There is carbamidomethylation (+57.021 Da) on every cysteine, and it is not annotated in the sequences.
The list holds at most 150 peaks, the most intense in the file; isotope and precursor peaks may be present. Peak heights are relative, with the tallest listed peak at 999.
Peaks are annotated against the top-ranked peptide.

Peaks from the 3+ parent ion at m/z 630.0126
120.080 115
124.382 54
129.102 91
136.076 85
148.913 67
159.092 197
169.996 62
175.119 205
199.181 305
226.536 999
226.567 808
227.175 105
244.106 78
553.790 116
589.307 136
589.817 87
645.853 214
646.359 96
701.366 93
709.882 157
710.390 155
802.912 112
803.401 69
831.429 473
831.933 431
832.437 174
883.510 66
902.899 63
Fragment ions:
175.12,y(1)
553.79,y(9) 2+
589.31,y(10) 2+
645.85,y(11) 2+
709.88,y(12) 2+
802.91,y(13) 2+
831.43,y(14) 2+
227.18,b(2)
701.37,y(12)-NH3 2+
199.18,a(2)
244.11,int(GW)
120.08,immonium F
159.09,immonium W
646.36,y(11) 2+ isotope
710.39,y(12) 2+ isotope
831.93,y(14) 2+ isotope
832.44,y(14) 2+ 2nd isotope
Likeliest peptide: LLGWQLAPARPFTFDR
Probability: 90%
Molecular formula: C90H134N24O21 | Monoisotopic mass: 1887.0155 Da | Precursor error: +0.2 ppm | Protein: assimilatory sulfite reductase (NADPH) (FOMPIDRAFT_1049163, S8E7B9) | Order not shown by the fragments: P8-D15

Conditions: Organism: Fomitopsis pinicola. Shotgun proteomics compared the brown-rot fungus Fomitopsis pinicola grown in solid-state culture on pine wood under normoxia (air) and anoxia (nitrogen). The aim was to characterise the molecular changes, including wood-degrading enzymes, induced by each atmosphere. Proteolysis: trypsin. The data come from Orbitrap Exploris 480.